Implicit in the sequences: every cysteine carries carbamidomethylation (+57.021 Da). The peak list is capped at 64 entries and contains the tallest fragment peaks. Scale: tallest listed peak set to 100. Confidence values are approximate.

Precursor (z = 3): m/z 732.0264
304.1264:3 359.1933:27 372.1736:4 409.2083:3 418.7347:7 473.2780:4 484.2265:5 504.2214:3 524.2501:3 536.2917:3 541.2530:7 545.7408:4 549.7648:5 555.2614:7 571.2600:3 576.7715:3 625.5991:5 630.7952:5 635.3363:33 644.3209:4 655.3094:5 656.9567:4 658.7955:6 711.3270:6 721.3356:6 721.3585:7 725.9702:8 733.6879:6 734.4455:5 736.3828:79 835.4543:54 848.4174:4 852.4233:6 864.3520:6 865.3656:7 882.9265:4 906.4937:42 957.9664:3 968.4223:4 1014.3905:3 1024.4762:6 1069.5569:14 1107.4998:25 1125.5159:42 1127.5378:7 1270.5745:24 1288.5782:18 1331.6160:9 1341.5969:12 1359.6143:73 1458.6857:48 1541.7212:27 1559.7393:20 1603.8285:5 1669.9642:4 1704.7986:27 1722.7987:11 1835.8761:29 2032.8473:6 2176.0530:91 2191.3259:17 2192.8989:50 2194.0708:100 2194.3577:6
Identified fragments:
359.1933: y3 +PDK
635.3363: y5 +YI
736.3828: y6 +T
835.4543: y7 +V
906.4937: y8 +A
1069.5569: y9 +Y
524.2501: b5
852.4233: b7 +NK[hydroxyisobutyryl]
484.2265: b8++ +D
1024.4762: b9 +G
1125.5159: b10 +T
1288.5782: b11 +Y
1359.6143: b12 +A
1458.6857: b13 +V
1559.7393: b14 +T
1722.7987: b15 +Y
1835.8761: b16 +I
504.2214: b9-NH3++
1107.4998: b10-H2O
1270.5745: b11-H2O
1341.5969: b12-H2O
721.3356: b13-NH3++
1541.7212: b14-H2O
1704.7986: b15-H2O
957.9664: b17-H2O++
1331.6160: a12
2194.0708: precursor
First choice: ATVHDNK[hydroxyisobutyryl]DGTYAVTYIPDK [90%]
Modifications: hydroxyisobutyrylation on K7 | Chemical formula: C97H148N24O34 | Calculated mass: 2193.0590 Da | Mass error: -0.7 ppm | Matched intensity: 69% | From protein: Filamin-B (Flnb, Q80X90) | Protein positions: 1566-1584 | Observed mass: 2193.057 Da

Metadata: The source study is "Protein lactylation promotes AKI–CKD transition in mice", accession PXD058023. Sample: Mus musculus. Sample conditions: material: kidney. Protein digestion was performed with trypsin. Measurements were performed with timsTOF Pro as the instrument. Fragment peaks have been charge-reduced to 1+ wherever their charge could be determined.